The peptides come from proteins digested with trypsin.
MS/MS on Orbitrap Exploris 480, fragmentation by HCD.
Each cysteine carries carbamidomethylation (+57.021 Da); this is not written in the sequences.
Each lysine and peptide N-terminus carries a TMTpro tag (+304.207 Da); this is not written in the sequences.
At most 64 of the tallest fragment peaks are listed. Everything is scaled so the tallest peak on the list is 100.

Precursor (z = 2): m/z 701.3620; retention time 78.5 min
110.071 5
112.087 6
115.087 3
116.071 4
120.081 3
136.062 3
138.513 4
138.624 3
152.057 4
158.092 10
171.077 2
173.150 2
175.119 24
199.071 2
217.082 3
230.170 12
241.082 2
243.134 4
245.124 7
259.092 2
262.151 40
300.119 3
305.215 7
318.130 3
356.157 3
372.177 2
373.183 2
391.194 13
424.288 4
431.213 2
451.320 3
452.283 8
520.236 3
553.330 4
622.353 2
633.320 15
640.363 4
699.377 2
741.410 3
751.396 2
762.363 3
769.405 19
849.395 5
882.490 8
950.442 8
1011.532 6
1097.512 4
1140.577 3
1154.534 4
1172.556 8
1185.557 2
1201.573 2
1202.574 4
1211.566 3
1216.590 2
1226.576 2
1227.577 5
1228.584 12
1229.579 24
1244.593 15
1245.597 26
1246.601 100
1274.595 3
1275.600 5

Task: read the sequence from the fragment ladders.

From precursor m/z 701.3620 and charge 2+, the neutral mass comes to 1400.709 Da.

y ladder, starting at 19.018 for water plus a proton, read from the C-terminus:
y1 175.119: +156.101 = R
y2 262.151: +87.032 = S
y3 391.194: +129.043 = E
y4 520.236: +129.042 = E
y5 633.320: +113.084 = L/I
y6 762.363: +129.043 = E
y7 849.395: +87.032 = S
y8 950.442: +101.047 = T
Subtract the last y ion from the whole peptide (MH+): 451.27 = F with the terminal +304.21

In the b series, reading runs from the N-terminus and begins at a proton (1.007):
b1 452.283: +451.276 = F with the terminal +304.21
b2 553.330: +101.047 = T
b3 640.363: +87.033 = S
b4 769.405: +129.042 = E
b5 882.490: +113.085 = L/I
b6 1011.532: +129.042 = E
b7 1140.577: +129.045 = E
Mass difference, last b ion to MH+ minus H2O: 243.13 = a gap that may be R + S (this step gives no order)

The matching sequence is FTSELEESR, which has a calculated mass of 1400.711 Da. Note that the steps do not separate L from I.

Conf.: very strong, 99%
Peak annotations: Imm-R-NH3 at 112.087, Imm-F at 120.081, y1-NH3 at 158.092, y1 at 175.119, y2-NH3 at 245.124, y2 at 262.151, TSE-H2O internal at 300.119, whole tag at 305.215, TSE internal at 318.130, ELE internal at 372.177, y3-H2O at 373.183, y3 at 391.194, a1 at 424.288, TSEL internal at 431.213, b1 at 452.283, y4 at 520.236, b2 at 553.330, b3-H2O at 622.353, y5 at 633.320, b3 at 640.363, a4 at 741.410, b4-H2O at 751.396, y6 at 762.363, b4 at 769.405, y7 at 849.395, b5 at 882.490, y8 at 950.442, b6 at 1011.532, b7 at 1140.577